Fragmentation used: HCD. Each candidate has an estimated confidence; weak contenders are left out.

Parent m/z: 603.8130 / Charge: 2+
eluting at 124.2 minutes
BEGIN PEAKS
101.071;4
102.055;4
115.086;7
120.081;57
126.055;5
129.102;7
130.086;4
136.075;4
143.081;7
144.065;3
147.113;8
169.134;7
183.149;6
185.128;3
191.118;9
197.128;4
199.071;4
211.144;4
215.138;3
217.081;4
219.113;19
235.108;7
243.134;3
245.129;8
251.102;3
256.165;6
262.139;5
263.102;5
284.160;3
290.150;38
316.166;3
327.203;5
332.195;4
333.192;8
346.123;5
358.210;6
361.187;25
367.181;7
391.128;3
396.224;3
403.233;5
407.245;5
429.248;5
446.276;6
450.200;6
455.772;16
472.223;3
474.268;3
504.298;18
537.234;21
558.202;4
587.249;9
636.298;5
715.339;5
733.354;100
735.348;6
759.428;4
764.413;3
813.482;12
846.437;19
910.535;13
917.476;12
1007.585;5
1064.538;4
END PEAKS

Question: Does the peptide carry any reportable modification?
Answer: No, none to report.

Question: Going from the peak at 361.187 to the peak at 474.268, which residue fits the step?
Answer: It works out to 113.081, which fits leucine or isoleucine (L/I) (residue mass 113.084).

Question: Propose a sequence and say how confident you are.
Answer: AAFALPVSGMDK [0.99]

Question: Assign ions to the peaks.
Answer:
y7+: 733.354
immonium F: 120.081
b3+: 290.150
b4+: 361.187
y5+: 537.234
y8+: 846.437
AF internal: 219.113
y9+: 917.476
PVSGMD internal: 587.249
AF-CO internal: 191.118
a4+: 333.192
y1+: 147.113
y1-H2O+: 129.102
b2+: 143.081
PV-CO internal: 169.134
a2+: 115.086
y7++: 367.181
LP-CO internal: 183.149
a5+: 446.276
y4+: 450.200
y6+: 636.298
AFAL internal: 403.233
FALP internal: 429.248
y7-H2O+: 715.339
y2+: 262.139
y1-NH3+: 130.086
LP internal: 211.144
PV internal: 197.128
FAL internal: 332.195
y10+: 1064.538
b5+: 474.268
SGMD internal: 391.128
PVSGM internal: 472.223
PVS internal: 284.160
AL internal: 185.128

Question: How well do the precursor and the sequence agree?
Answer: Computed m/z 603.8130, giving 0.0 ppm error.

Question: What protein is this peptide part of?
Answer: Peptidyl-prolyl cis-trans isomerase NIMA-interacting 4 (PIN4, Q9Y237), residues 97 to 108.

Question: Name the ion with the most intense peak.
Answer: That's y7+ at m/z 733.354, in other words the last 7 residues (PVSGMDK), charge 1+.

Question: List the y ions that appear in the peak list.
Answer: y1, y2, y4, y5, y6, y7, y8, y9 and y10.